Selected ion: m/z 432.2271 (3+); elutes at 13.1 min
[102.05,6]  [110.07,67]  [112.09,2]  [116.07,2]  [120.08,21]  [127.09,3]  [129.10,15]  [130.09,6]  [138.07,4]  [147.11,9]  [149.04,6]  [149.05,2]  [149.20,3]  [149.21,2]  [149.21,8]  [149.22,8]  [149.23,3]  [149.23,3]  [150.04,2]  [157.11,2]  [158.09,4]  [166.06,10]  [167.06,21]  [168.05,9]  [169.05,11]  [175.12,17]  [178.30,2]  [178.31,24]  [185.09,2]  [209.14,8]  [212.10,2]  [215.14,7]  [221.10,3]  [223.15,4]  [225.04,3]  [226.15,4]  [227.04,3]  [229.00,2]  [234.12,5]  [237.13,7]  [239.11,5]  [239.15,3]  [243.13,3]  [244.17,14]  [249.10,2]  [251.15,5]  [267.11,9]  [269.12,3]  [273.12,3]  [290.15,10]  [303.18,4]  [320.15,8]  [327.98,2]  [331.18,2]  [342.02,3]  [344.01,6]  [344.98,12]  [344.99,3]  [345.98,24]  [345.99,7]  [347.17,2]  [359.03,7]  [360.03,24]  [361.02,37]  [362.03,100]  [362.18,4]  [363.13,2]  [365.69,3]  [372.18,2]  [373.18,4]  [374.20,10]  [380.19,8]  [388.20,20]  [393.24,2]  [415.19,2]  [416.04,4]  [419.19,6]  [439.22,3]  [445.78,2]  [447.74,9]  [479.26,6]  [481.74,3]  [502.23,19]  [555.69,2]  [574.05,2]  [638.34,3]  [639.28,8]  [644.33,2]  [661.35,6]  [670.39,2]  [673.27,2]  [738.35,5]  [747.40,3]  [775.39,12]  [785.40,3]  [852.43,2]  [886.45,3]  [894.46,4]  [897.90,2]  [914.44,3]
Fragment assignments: {"147.11": "y(1) +K", "244.17": "y(2) +P", "237.13": "b(2) +HV", "393.24": "b(3) +R", "661.35": "b(6) +PGN", "331.18": "b(6)++", "775.39": "b(7) +N", "388.20": "b(7)++", "129.10": "y(1)-H2O", "130.09": "y(1)-NH3", "226.15": "y(2)-H2O", "644.33": "b(6)-NH3", "209.14": "a(2)", "747.40": "a(7)", "269.12": "int(PGN)", "102.05": "imm. E", "110.07": "imm. H", "112.09": "imm. R-NH3", "120.08": "imm. F"}
Suggested sequence: HVRPGNNFEPK
Certainty: near certain
Other possibilities: none
Modified residues: none | Elemental formula: C57H87N19O16 | Bond coverage: 6 of 10 | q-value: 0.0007 | Observed mass: 1293.659 Da

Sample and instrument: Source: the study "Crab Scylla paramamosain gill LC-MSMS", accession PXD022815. The biological material was derived from Scylla paramamosain. The digesting enzyme was trypsin. Which instrument and fragmentation? Orbitrap Fusion Lumos and HCD.